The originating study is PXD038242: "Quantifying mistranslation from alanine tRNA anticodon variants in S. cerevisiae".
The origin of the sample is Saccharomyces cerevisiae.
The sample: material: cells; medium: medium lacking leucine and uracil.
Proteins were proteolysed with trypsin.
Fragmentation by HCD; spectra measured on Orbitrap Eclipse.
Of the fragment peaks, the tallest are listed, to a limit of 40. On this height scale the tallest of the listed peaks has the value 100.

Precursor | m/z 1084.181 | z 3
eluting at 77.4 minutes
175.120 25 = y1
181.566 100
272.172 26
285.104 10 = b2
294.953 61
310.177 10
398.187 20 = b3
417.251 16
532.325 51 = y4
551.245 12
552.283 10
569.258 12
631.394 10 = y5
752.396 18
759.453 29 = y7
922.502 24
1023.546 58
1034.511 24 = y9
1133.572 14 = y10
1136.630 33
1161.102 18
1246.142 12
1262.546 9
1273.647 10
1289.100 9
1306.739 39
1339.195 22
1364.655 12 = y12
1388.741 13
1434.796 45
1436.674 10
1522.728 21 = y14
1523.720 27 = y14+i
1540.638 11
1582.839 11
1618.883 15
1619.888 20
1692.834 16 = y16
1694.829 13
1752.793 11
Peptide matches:
  M(+15.99)HLPGEETYWQK(+42.01)GISAC(+57.02)AVC(+57.02)DGAVPIFR	90%
PTMs: oxidation on M1, acetylation on K12, carbamidomethylation on C17 and carbamidomethylation on C20
Formula: C143H216N38O43S3
Calculated mass: 3249.5046 Da
Matched intensity: 29%
Bonds covered: 11 of 27
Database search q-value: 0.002
Organism: Saccharomyces cerevisiae
Measured neutral mass: 3249.521 Da
Order taken from the database: M1-H2, P4-K12, G13-I14, S15-A16, C17-A18, C20-D21, G22-A23, P25-F27